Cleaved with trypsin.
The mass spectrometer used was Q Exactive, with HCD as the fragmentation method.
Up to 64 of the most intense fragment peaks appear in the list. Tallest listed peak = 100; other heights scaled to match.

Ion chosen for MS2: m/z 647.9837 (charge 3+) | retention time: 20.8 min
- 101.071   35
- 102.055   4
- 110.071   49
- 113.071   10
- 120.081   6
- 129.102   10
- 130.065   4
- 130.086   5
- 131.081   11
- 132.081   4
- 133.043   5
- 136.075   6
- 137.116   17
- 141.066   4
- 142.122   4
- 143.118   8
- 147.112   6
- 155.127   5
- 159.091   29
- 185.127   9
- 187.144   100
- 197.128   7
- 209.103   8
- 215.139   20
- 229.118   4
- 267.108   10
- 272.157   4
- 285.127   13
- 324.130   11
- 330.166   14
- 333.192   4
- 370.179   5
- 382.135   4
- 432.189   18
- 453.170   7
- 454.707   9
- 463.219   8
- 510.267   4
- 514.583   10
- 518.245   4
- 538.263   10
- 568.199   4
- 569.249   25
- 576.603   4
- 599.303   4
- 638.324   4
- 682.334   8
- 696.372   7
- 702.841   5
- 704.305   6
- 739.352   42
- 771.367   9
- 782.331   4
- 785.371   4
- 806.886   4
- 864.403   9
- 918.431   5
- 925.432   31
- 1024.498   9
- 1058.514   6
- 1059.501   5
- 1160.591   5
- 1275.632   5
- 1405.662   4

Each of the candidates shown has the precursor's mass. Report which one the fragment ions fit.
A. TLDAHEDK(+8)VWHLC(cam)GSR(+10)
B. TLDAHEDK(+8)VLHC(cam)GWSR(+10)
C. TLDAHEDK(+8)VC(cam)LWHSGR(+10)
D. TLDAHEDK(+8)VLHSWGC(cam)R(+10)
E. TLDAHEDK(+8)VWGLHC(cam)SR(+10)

E, which is TLDAHEDK(+8)VWGLHC(cam)SR(+10).

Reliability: 99%
Marked peaks: 185.127 -> y1, 272.157 -> y2, 432.189 -> y3, 569.249 -> y4, 285.127 -> y4++, 682.334 -> y5, 739.352 -> y6, 370.179 -> y6++, 925.432 -> y7, 463.219 -> y7++, 1024.498 -> y8, 1275.632 -> y10, 638.324 -> y10++, 702.841 -> y11++, 771.367 -> y12++, 806.886 -> y13++, 864.403 -> y14++, 576.603 -> y14+++, 215.139 -> b2, 330.166 -> b3, 538.263 -> b5, 782.331 -> b7, 918.431 -> b8, 454.707 -> y7-NH3++, 197.128 -> b2-H2O, 187.144 -> a2, 510.267 -> a5, 209.103 -> int AH, 229.118 -> int LD, 267.108 -> int HE, 324.130 -> int DAH, 382.135 -> int HED, 453.170 -> int DAHE, 518.245 -> int HEDK(+8), 102.055 -> immonium E, 110.071 -> immonium H, 133.043 -> immonium C(cam), 159.091 -> immonium W